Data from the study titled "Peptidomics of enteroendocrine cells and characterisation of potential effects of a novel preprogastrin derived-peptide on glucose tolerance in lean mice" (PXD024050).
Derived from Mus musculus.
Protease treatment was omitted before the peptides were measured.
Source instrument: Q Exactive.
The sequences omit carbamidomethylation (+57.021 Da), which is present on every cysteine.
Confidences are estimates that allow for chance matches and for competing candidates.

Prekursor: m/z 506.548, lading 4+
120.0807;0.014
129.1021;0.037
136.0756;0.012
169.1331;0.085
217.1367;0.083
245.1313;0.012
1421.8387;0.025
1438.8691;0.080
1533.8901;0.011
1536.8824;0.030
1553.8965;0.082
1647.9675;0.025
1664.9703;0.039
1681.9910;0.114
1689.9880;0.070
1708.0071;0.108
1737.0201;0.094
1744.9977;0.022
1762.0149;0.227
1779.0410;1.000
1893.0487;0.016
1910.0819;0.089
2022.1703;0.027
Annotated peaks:
1438.87 y12
1553.90 y13 +D
1681.99 y14 +K
1779.04 y15 +P
1910.08 y16 +M
245.13 b2 +IM
1421.84 y12-NH3
1536.88 y13-NH3
1664.97 y14-NH3
1762.01 y15-NH3
1893.05 y16-NH3
217.14 a2
Possible peptides:
  IMPKDIQLARRIRGERA, 90%
Elemental formula: C86H155N31O23S; Bond coverage: 5 of 16; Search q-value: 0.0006